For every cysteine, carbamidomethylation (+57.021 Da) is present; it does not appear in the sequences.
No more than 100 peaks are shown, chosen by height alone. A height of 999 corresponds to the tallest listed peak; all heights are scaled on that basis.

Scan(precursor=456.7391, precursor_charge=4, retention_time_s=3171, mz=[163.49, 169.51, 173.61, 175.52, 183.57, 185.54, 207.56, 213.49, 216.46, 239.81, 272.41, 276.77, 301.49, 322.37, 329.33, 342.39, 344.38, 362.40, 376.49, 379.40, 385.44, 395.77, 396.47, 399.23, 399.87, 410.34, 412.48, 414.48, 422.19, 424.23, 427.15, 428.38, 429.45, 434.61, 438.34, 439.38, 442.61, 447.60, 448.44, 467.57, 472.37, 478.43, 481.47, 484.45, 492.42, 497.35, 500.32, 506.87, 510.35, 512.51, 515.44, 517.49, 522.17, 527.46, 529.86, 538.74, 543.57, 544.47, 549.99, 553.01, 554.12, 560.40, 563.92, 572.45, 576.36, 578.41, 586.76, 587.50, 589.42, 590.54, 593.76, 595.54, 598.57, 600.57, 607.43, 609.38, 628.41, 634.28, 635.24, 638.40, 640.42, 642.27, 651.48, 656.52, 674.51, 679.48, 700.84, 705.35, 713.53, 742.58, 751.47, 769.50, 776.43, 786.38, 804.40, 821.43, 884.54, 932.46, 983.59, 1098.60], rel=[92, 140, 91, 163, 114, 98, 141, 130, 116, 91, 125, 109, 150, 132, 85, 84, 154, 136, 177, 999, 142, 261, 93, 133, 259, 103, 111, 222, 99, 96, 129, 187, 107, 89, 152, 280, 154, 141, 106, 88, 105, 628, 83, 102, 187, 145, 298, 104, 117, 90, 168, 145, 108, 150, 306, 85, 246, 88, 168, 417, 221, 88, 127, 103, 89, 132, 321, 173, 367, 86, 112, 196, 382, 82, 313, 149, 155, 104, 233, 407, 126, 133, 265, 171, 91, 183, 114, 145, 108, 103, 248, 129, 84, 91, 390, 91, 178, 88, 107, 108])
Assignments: 322.37 y2 | 379.40 y3 | 478.43 y4 | 607.43 y5 | 560.40 y10++ | 634.28 b5 | 705.35 b6 | 804.40 b7 | 932.46 b8 | 517.49 b9++ | 553.01 b10++ | 609.38 b11++ | 589.42 y5-H2O | 590.54 y5-H2O iso1
Peptide candidates: {"SKCEEAVKTAIEVGFR": "99%"}
Molecular formula: C78H130N22O26S | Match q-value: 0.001

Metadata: In terms of species, the sample is from Pogona vitticeps. Tissue homogenized in RIPA buffer with protease inhibitors, trypsin digestion, nanoLC C18 60 min gradient, Orbitrap Fusion Lumos positive DDA, HCD with ion-trap MS2, label-free quantification, Mascot search. For digestion, trypsin was used. Data were collected on Orbitrap Fusion Lumos. Fragment tolerance: 0.5 m/z.